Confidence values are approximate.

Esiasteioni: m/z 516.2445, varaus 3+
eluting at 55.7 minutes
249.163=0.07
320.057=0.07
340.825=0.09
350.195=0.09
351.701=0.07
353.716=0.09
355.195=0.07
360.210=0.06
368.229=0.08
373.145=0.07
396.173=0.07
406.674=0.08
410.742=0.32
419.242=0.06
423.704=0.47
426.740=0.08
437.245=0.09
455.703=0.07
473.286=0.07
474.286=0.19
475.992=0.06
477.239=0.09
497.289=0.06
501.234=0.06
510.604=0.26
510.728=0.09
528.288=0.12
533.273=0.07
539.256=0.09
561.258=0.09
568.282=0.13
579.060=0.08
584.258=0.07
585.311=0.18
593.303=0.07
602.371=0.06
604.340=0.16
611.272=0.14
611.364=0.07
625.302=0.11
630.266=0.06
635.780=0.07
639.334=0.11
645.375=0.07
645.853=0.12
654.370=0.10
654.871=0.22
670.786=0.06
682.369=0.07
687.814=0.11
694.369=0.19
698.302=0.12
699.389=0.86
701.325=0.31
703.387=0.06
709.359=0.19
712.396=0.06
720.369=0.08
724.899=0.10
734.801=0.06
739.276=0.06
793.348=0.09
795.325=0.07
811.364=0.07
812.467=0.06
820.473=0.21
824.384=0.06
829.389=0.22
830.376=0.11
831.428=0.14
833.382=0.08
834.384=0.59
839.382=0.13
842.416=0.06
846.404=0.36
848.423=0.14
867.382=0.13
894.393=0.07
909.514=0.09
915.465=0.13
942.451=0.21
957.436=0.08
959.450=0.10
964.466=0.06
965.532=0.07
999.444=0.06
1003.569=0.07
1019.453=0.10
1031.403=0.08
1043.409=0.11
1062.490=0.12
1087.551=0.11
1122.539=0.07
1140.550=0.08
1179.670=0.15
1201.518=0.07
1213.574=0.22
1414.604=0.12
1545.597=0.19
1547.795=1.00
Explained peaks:
528.288  y4+
833.382  y6+ +DW[Trp->Kynurenin]
585.311  b5+
829.389  b7+ +ED
1019.453  b8+ +W[Trp->Kynurenin]
701.325  y5-NH3+
568.282  b5-NH3+
811.364  b7-H2O+
406.674  b7-NH3++
Call: NRKDAEDW[Trp->Kynurenin]FFSK 30% / another sequence or form 70%
Precursor neutral mass: 1545.712 Da

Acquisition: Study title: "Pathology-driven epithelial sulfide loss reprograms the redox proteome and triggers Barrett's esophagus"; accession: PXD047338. Organism(s): Homo sapiens. The proteins had been digested by trypsin. The data come from timsTOF Pro 2.